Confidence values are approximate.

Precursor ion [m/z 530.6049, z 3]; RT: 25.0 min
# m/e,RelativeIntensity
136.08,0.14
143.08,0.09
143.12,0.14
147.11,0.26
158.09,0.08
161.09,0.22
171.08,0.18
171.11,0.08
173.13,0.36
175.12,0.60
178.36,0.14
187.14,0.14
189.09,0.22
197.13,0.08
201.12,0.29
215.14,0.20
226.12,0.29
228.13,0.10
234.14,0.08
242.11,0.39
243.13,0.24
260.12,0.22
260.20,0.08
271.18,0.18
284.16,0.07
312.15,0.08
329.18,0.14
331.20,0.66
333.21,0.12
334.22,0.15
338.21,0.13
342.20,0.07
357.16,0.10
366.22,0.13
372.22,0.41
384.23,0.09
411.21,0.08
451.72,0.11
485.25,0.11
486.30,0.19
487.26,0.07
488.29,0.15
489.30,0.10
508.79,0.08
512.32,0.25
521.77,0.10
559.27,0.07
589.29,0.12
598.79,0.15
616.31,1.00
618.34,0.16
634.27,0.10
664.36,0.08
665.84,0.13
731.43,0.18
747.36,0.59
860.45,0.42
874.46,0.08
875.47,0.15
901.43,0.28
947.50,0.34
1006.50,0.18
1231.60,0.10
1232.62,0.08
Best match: TSAVPQMKPGFDPSK
Probability: 99%
PTMs: none
Chemical formula: C70H112N18O22S
Error: +0.6 ppm
Share of listed intensity explained: 37%
Bond coverage: 9 of 14
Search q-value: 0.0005
Order not fixed by the main ion series: T1-S2, P5-Q6, P9-D12
Fragment matches: 147.11 y1, 234.14 y2, 331.20 y3, 747.36 y7, 875.47 y8, 1006.50 y9, 616.31 y11++, 665.84 y12++, 189.09 b2, 260.12 b3, 559.27 y10-NH3++, 171.08 b2-H2O, 242.11 b3-H2O, 161.09 a2, 357.16 internal-PQM, 485.25 internal-PQMK

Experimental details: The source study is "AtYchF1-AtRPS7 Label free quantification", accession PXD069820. The sample was sourced from Arabidopsis thaliana. Label-free proteomics of Arabidopsis seedlings overexpressing AtYchF1 or AtRPS7 in their respective knockdown mutant backgrounds. Lines expressing interaction-deficient mutant forms are included to assess the functional significance of the YchF1–RPS7 interaction, with Columbia wild type as a control. Recorded for this sample: material: whole seedlings; time: 11 days old. Peptides were produced with trypsin as the protease. Instrument: Orbitrap Fusion Lumos (fragmentation by HCD).